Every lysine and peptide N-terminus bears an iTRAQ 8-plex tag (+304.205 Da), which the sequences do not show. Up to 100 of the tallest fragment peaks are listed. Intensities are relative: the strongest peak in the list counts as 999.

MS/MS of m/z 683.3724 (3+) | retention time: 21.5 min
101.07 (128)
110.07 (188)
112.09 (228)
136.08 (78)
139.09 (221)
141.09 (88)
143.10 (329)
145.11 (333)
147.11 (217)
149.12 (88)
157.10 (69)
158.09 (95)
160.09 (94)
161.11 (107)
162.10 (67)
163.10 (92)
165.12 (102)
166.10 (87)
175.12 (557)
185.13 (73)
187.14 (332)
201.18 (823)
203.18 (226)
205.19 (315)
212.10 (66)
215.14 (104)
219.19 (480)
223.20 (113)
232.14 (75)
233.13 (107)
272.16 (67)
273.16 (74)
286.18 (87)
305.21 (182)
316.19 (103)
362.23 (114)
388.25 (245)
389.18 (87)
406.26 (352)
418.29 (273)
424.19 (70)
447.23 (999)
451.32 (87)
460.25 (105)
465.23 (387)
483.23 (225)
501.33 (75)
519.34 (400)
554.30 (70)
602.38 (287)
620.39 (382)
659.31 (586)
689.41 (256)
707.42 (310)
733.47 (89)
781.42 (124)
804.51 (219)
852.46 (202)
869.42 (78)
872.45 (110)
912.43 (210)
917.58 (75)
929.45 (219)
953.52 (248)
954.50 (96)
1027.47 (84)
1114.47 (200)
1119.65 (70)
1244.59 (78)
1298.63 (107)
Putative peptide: TITIALSDGGRPDNTGR (firm)
Modified residues: only the fixed ones; Formula: C78[13C]7H146N27[15N]O30; Calculated mass: 2047.0965 Da; Matched intensity: 49%; Bonds covered: 11 of 16; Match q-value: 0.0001; Measured neutral mass: 2047.095 Da
What each peak is:
112.09 imm. R-NH3
158.09 y1-NH3
175.12 y1
185.13 internal IA
187.14 internal IT-CO
215.14 internal IT
232.14 y2
272.16 internal ALS
286.18 internal TIA
305.21 intact tag
406.26 b1
447.23 y4
465.23 y9++
483.23 internal RPDN
501.33 b2-H2O
519.34 b2
602.38 b3-H2O
620.39 b3
659.31 y6
733.47 b4
804.51 b5
912.43 y9-NH3
917.58 b6
929.45 y9
1027.47 y10-NH3
1114.47 y11-NH3
1119.65 b8
1244.59 y12
1298.63 y13-NH3

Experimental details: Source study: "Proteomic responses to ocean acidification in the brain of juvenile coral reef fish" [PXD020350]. Species sampled: Acanthochromis polyacanthus. Recorded for this sample: material: whole brain; time: juvenile, 5 weeks old; extract: protein, tryptic peptides, SCX fractionated; mixed channels: control and elevated CO2 (short-term, long-term, inter-generational) for sensitive and tolerant parental phenotypes. Digestion enzyme: trypsin. Acquisition was done on Q Exactive HF.